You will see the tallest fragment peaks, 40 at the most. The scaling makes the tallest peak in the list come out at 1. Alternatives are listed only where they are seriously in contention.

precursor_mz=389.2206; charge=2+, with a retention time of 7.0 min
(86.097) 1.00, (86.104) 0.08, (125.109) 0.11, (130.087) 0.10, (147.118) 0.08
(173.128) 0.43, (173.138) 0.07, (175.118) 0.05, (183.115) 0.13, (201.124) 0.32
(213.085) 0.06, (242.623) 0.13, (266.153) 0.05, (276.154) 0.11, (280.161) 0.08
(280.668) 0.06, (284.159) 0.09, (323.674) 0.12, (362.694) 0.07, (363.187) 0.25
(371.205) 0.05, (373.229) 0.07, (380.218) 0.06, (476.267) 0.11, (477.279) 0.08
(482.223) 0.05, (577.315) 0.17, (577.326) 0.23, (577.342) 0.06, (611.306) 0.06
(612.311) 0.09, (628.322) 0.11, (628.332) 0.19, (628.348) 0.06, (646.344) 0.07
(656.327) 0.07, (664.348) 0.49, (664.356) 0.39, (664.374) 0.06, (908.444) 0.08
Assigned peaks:
m/z 276.154: y2 +EK
m/z 363.187: y3 +S
m/z 476.267: y4 +L
m/z 577.315: y5 +T
m/z 664.348: y6 +S
m/z 201.124: b2 +LS
m/z 130.087: y1-NH3
m/z 280.161: y5-H2O^2+
m/z 646.344: y6-H2O
m/z 323.674: y6-H2O^2+
m/z 183.115: b2-H2O
m/z 284.159: b3-H2O
m/z 173.128: a2
m/z 380.218: precursor-H2O^2+
m/z 86.097: imm L/I
Best hit: LSTLSEK (almost certain)
Chemical formula: C33H60N8O13; Error: -1.7 ppm; Matched intensity: 59%; Species: Homo sapiens; Observed mass: 776.427 Da

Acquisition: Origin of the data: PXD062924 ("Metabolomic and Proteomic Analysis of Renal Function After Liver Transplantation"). This sample is of Homo sapiens origin. Recorded for this sample: run type: pooled QC; method: iterative MS/MS, 8 µl injection, HSA/immunoglobulin depleted. Digestion protease: trypsin. Fragmented by CID.